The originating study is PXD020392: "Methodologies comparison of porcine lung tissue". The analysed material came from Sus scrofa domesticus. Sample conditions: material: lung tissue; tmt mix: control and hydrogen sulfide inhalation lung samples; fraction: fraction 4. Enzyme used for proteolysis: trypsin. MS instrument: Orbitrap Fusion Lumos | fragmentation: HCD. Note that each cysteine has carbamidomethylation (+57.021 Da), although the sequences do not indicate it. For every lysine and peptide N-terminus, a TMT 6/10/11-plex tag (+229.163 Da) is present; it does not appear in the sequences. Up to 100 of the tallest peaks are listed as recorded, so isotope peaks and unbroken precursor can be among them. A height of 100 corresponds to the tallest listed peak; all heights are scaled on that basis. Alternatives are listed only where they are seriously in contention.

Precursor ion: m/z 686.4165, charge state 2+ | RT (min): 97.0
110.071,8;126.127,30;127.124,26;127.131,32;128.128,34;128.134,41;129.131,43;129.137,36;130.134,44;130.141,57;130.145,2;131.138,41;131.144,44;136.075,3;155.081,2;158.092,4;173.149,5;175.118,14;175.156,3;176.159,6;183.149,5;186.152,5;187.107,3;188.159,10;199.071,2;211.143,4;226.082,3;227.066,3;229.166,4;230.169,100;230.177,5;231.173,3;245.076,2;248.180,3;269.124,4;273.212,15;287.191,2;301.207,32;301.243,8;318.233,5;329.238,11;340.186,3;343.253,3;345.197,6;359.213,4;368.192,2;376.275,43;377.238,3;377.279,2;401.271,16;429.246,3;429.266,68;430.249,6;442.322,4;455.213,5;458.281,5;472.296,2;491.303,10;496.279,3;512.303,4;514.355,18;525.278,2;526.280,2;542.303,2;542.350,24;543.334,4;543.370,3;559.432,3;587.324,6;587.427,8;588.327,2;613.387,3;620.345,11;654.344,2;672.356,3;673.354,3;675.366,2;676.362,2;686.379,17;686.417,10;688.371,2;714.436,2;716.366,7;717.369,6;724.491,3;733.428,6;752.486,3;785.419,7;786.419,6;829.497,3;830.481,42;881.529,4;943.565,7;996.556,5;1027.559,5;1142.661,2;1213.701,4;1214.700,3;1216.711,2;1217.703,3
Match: AQLPLEDK
Confidence: very high, 99%
PTMs: only the fixed ones | Molecular formula: C56[13C]8H108N12[15N]2O18 | Theoretical neutral mass: 1370.8175 Da | Matched intensity: 76% | Backbone bonds with an ion: 7 of 7 | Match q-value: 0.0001 | Measured neutral mass: 1370.818 Da
Explained peaks: 126.127: tag reporter, 127.124: tag reporter, 127.131: tag reporter, 128.128: tag reporter, 128.134: tag reporter, 129.131: tag reporter, 129.137: tag reporter, 130.134: tag reporter, 130.141: tag reporter, 130.145: tag reporter, 131.138: tag reporter, 131.144: tag reporter, 183.149: int(LP-CO), 211.143: int(LP), 227.066: int(ED-H2O), 230.169: tag ion, 231.173: tag ion 13C, 245.076: int(ED), 273.212: a1, 301.207: b1, 340.186: int(PLE), 376.275: y1, 377.279: y1 13C, 401.271: a2, 429.266: b2, 455.213: int(PLED), 491.303: y2, 514.355: a3, 542.350: b3, 620.345: y3, 686.417: prec++, 724.491: a5, 733.428: y4, 752.486: b5, 830.481: y5, 881.529: b6, 943.565: y6, 996.556: b7